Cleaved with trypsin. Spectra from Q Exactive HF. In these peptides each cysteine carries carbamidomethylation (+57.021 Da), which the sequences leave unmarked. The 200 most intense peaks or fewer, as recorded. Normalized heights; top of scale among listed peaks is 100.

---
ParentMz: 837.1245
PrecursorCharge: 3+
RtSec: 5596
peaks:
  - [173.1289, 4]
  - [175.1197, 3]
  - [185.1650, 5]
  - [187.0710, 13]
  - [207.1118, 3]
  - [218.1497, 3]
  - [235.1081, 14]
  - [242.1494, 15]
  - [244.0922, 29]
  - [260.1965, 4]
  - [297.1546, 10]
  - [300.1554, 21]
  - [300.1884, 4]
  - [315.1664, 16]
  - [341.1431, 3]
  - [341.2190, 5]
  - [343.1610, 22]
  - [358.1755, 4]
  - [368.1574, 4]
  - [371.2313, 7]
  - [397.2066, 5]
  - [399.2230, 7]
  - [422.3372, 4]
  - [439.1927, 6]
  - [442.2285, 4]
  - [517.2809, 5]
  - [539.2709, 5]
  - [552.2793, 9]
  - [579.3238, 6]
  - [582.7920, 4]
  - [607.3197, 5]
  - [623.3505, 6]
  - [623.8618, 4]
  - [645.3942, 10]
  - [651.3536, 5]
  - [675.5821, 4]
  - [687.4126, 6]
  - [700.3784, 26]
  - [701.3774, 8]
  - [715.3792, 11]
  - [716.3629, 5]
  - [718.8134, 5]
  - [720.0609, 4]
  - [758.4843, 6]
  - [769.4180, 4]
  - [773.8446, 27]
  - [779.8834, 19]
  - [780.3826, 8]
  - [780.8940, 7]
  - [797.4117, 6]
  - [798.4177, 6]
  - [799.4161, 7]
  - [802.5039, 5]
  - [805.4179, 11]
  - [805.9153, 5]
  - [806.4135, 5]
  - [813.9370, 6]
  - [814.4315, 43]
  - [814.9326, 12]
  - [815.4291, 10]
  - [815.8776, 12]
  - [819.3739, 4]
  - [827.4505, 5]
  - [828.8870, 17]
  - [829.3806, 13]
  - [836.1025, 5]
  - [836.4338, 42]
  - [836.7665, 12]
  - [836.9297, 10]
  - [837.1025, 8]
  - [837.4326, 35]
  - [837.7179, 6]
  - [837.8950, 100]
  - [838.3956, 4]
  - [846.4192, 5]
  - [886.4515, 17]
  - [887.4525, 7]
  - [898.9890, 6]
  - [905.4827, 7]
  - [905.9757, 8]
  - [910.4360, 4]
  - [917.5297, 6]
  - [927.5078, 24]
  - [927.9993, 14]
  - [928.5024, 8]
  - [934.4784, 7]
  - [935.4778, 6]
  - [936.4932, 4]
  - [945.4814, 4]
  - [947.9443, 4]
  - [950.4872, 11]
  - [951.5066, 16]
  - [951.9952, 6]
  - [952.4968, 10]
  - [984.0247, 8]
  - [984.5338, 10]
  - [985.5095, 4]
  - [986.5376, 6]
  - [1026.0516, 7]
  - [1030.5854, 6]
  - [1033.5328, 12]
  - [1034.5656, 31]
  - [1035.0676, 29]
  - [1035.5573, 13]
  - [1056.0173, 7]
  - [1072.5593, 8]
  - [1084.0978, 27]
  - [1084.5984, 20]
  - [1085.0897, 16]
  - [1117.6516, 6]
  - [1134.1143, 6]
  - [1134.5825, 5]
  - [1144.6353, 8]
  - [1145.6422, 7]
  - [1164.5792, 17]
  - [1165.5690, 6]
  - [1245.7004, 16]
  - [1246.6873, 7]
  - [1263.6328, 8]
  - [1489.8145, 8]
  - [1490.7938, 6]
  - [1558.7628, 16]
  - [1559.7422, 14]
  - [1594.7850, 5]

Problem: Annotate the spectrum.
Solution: 260.20 -> y2 +IK, 802.50 -> y7, 917.53 -> y8 +D, 1117.65 -> y10 +SI, 1489.81 -> y14, 813.94 -> y15(2+) +H, 898.99 -> y17(2+) +GL, 927.51 -> y18(2+) +G, 1034.57 -> y20(2+) +TI, 1084.10 -> y21(2+) +V, 244.09 -> b3 +GDA, 343.16 -> b4 +V, 442.23 -> b5 +V, 805.42 -> y15-NH3(2+), 1026.05 -> y20-NH3(2+), 315.17 -> a4, 371.23 -> internal AVVT, 805.92 -> y15-NH3(2+) iso1, 806.41 -> y15-NH3(2+) iso2, 1035.07 -> y20(2+) iso1, 1084.60 -> y21(2+) iso1

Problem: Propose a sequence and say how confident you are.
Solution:
1. GDAVVTIGGLHGTVDSIDESKVVIK [99%]
Probably mixed in: IQVEHPVTEMVTGTDLIKEQIK [z=3] - 242.15 -> b2, 341.22 -> b3, 607.32 -> b5, 645.39 -> y5, 1033.53 -> b9, 1245.70 -> y11, 1263.63 -> b11